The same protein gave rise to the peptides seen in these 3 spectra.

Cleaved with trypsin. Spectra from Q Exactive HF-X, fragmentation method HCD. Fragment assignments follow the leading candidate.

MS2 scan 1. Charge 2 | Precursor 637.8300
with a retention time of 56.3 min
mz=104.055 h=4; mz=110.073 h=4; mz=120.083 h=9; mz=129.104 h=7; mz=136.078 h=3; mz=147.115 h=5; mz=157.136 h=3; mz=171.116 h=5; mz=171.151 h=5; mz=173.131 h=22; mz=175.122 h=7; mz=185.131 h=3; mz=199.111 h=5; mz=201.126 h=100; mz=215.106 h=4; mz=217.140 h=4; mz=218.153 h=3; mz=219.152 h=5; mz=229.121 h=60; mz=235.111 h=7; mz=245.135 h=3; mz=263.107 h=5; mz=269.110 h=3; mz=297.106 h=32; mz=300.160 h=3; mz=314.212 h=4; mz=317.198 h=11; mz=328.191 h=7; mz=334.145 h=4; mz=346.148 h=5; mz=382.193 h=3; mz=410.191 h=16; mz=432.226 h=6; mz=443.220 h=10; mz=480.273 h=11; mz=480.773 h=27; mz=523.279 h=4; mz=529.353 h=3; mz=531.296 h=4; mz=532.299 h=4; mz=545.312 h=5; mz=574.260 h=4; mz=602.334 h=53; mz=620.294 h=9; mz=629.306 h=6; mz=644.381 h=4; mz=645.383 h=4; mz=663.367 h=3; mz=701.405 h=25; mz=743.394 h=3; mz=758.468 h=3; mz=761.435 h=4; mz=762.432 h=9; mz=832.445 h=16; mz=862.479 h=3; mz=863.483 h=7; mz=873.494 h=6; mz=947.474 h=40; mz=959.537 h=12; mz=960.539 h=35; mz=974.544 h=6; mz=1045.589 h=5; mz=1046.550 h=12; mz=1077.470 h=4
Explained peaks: 104.055 = Imm-M; 171.116 = internal GL; 175.122 = y1; 201.126 = a2; 215.106 = internal VD; 229.121 = b2; 300.160 = internal LDA; 317.198 = y3; 328.191 = b3; 346.148 = internal VDM; 432.226 = y4; 443.220 = b4; 545.312 = y5; 574.260 = b5; 602.334 = y6; 701.405 = y7; 832.445 = y8; 947.474 = y9; 1046.550 = y10
Likeliest peptide: DLVDMVGLDAAR 90%
Probably co-isolated: SLIPTVEMAIAK (2+), giving 147.115 = y1; 218.153 = y2; 314.212 = b3; 761.435 = y7; 862.479 = y8; 959.537 = y9

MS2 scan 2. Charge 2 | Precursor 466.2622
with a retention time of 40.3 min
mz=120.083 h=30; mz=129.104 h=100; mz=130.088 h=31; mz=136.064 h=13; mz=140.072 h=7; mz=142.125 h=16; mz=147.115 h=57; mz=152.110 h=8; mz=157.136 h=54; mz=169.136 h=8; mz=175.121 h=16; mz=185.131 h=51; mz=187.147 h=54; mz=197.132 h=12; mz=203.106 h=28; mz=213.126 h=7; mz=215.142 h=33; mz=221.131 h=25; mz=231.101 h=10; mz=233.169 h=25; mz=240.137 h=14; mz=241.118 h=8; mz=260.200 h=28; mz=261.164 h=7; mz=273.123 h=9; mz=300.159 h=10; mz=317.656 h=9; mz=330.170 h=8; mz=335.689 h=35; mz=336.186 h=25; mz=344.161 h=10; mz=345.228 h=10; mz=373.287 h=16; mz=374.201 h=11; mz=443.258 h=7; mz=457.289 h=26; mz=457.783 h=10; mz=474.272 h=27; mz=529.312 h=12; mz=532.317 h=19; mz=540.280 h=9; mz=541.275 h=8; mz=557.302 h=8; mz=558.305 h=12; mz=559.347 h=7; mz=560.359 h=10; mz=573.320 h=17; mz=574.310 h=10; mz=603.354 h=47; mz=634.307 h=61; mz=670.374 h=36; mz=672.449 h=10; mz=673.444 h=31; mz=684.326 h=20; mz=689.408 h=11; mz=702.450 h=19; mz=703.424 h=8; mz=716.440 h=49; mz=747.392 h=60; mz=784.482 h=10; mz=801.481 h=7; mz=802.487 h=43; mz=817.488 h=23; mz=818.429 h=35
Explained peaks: 157.136 = a2; 175.121 = y1; 185.131 = b2; 300.159 = internal EAV; 317.656 = y5^2; 345.228 = y3; 374.201 = y6^2; 474.272 = y4; 634.307 = y5; 747.392 = y6; 818.429 = y7
Likeliest peptide: LALC[+57.0215]EAVR 99%

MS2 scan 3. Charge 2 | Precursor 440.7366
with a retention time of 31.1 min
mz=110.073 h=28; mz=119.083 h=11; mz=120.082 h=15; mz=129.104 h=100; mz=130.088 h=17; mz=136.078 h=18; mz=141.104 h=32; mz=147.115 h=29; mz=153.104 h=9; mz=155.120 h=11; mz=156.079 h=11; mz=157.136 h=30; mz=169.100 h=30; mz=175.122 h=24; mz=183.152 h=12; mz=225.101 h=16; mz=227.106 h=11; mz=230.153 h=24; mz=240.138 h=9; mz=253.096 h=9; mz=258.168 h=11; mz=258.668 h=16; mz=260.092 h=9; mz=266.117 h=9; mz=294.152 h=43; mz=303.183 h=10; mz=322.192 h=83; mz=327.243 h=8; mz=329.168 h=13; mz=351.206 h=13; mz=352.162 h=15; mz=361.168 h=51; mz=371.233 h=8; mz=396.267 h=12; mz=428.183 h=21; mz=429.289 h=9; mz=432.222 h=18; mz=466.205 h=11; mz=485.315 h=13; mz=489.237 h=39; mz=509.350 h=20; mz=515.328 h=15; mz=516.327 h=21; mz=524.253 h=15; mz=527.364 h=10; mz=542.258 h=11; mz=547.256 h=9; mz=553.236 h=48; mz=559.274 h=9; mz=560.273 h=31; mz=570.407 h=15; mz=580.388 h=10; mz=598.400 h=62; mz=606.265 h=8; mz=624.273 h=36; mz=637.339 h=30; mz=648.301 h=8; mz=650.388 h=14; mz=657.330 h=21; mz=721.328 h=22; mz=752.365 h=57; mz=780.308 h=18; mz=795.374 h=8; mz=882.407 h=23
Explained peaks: 120.082 = Imm-F; 175.122 = y1; 227.106 = b2-NH3; 322.192 = y2; 432.222 = parent-NH3^2; 524.253 = y4; 542.258 = b5-NH3; 559.274 = b5; 637.339 = y5; 752.365 = y6
Likeliest peptide: KDLSDFR 99%
Probably co-isolated: KVVISAPASGDM[+15.9949]K (3+), giving 147.115 = y1; 294.152 = y2; 327.243 = b3; 466.205 = y4; 527.364 = b5; 553.236 = y5; 598.400 = b6; 624.273 = y6; 721.328 = y7

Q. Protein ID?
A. Arginine--tRNA ligase (argS, A0A2X0RJB0, Brochothrix thermosphacta).

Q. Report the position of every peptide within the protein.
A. KDLSDFR (249-255), DLVDMVGLDAAR (396-407), LALCEAVR (533-540).

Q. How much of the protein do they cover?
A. 27 of 558 residues, which is 5%.